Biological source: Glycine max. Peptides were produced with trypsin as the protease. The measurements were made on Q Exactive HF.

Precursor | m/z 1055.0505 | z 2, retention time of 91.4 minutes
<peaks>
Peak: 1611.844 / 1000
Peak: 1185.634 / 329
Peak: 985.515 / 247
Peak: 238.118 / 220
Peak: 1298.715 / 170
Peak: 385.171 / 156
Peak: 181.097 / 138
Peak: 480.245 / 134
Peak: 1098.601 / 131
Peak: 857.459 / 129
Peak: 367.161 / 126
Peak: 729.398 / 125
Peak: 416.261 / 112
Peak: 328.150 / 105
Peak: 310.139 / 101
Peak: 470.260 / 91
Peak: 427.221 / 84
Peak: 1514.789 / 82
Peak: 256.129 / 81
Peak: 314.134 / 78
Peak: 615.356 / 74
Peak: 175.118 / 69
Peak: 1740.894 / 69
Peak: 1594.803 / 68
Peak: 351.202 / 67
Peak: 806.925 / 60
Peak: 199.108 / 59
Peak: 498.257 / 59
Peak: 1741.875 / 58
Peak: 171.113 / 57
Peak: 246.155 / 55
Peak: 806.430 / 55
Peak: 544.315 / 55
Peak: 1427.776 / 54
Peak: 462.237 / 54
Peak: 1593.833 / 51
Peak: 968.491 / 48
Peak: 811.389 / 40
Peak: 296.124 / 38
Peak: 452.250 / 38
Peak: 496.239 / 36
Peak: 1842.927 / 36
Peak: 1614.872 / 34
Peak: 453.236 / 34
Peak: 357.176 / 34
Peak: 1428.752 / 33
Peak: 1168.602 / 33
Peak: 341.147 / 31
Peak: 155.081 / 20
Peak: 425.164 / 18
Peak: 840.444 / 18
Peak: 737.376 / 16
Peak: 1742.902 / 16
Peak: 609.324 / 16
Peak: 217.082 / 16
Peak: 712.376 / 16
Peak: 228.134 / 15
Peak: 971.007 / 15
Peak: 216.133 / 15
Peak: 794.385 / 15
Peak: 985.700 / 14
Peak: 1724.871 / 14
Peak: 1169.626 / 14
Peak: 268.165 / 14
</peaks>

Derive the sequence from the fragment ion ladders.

The precursor is at m/z 1055.0505, its charge is 2+, and its neutral mass is 2108.086 Da.

With water plus a proton (19.018) as the starting point, the y ladder from the C-terminus reads:
y1 175.118: +156.100 = R
y2 246.155: +71.037 = A
y4 416.261: +170.106 = possibly A + V, or G + L/I
y5 544.315: +128.054 = Q
y6 615.356: +71.041 = A
y7 729.398: +114.042 = N
y8 857.459: +128.061 = Q
y9 985.515: +128.056 = Q
y10 1098.601: +113.086 = L/I
y11 1185.634: +87.033 = S
y12 1298.715: +113.081 = L/I
y14 1514.789: +216.074 = possibly D + T, or E + S
y15 1611.844: +97.055 = P
y16 1740.894: +129.050 = E
Final y -> MH+: 368.20 = residues not identified by this step

Series: b; read from: N-terminus; start: a proton (1.007):
b2 171.113: +170.106 = possibly A + V, or G + L/I
b3 268.165: +97.052 = P
b5 498.257: +230.092 = possibly E + T, or M + V
b ion 811.389: +313.132 = residues not identified by this step

Across the two ladders, b 268.165 to the complement of y 1740.894: 101.04 = T

From these steps alone: <gap 170.106>PTEP<gap 216.074>LSLQQNAQ<gap 170.106>AR. L stands for leucine or isoleucine, which have the same mass.

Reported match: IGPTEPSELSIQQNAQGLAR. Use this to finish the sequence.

Gap 170.106 -> IG (170.106)
Gap 216.074 -> SE (216.075)
Gap 170.106 -> GL (170.106)
The whole peptide comes to 2108.086 Da, against 2108.086 measured.

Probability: 99%
Fragment annotation: 155.081 [int GP], 171.113 [b2], 175.118 [y1], 181.097 [int PT-H2O], 199.108 [int PT], 217.082 [int SE], 238.118 [int GPT-H2O], 246.155 [y2], 256.129 [int GPT], 268.165 [b3], 296.124 [int EPS-H2O], 310.139 [int PTE-H2O], 314.134 [int EPS], 328.150 [int PTE], 351.202 [b4-H2O], 385.171 [int GPTE], 416.261 [y4], 427.221 [int PSEL], 470.260 [a5], 480.245 [b5-H2O], 498.257 [b5], 544.315 [y5], 615.356 [y6], 712.376 [y7-NH3], 729.398 [y7], 806.430 [y15++], 806.925 [y15++ 13C], 811.389 [b8], 857.459 [y8], 968.491 [y9-NH3], 985.515 [y9], 1098.601 [y10], 1168.602 [y11-NH3], 1185.634 [y11], 1298.715 [y12], 1514.789 [y14], 1593.833 [y15-H2O], 1594.803 [y15-NH3], 1611.844 [y15], 1740.894 [y16]